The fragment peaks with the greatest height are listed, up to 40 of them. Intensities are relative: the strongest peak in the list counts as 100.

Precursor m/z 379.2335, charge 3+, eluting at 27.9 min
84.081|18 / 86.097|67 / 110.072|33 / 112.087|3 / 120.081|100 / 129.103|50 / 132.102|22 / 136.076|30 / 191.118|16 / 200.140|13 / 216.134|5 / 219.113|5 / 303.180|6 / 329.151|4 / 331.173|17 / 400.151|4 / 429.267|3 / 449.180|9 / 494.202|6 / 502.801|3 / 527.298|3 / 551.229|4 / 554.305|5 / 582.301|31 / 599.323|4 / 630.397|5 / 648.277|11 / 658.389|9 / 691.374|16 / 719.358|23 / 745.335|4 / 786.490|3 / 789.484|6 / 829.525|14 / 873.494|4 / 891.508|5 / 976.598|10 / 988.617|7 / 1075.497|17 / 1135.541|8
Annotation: 84.081 imm(K-NH3); 86.097 imm(L/I); 120.081 imm(F); 132.102 y1; 191.118 a2; 219.113 b2; 502.801 b9^2; 789.484 y7; 873.494 b8-H2O; 891.508 b8; 988.617 y9
Best hit: FAKSKSKNIL, probability 99%
Molecular formula: C52H90N14O14
Intensity explained: 42%
Cleavages seen: 5 of 9
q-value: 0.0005
Protein match: Large ribosomal subunit protein bL33m (MRPL33, O75394)
Residues: 8-17
Order not fixed by the main ion series: S4-N8

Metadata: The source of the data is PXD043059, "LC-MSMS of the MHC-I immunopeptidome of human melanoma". The sample comes from Homo sapiens. The sample: extract: MHC class I immunoprecipitated peptides. These peptides were analyzed without prior protease digestion. Instrument | orbitrap.